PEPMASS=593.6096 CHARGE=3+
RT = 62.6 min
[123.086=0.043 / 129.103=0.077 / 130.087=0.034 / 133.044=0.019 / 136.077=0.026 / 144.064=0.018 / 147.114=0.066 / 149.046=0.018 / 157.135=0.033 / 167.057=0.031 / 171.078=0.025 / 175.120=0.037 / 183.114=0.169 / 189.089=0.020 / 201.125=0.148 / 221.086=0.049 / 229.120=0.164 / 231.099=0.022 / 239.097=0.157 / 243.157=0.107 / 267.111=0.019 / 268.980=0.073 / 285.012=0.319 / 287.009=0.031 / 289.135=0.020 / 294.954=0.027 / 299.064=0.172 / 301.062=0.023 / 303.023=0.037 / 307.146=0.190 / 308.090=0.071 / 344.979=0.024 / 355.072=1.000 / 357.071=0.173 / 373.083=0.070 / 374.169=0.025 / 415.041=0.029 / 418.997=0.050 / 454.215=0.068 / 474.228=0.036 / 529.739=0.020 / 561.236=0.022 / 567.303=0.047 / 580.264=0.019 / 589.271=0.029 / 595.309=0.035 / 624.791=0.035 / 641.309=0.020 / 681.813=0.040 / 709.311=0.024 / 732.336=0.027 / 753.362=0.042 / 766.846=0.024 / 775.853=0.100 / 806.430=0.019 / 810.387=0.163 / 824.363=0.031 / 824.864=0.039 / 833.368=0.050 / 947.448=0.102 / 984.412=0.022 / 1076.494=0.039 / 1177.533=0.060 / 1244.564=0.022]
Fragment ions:
- y1, 147.114
- y2, 307.146
- y3, 454.215
- y4, 567.303
- y6, 753.362
- y7, 810.387
- y8, 947.448
- y8++, 474.228
- y9, 1076.494
- y10, 1177.533
- y10++, 589.271
- y11++, 624.791
- y12++, 681.813
- y13++, 732.336
- y14++, 775.853
- y15++, 833.368
- b2, 229.120
- y1-H2O, 129.103
- y1-NH3, 130.087
- y2-H2O, 289.135
- y9-H2O++, 529.739
- y10-H2O++, 580.264
- y14-H2O++, 766.846
- y15-H2O++, 824.363
- a2, 201.125
- int(STNA), 374.169
- immonium C(cam), 133.044
- y15-H2O++ iso1, 824.864
Peptide: LDSTNATEHGGELFC[Carbamidomethyl]K - secure
Calculated monoisotopic mass: 1777.7941 Da
Backbone bonds with an ion: 14 of 15
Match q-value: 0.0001
Taxon: Ixodes scapularis
Measured neutral mass: 1777.807 Da
Residues whose order the peaks leave open: G11-E12

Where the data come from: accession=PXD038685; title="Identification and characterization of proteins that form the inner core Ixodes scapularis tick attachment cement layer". The study's record names Ixodes scapularis and Oryctolagus cuniculus. Proteolysis was carried out with trypsin. Instrument | Q Exactive HF.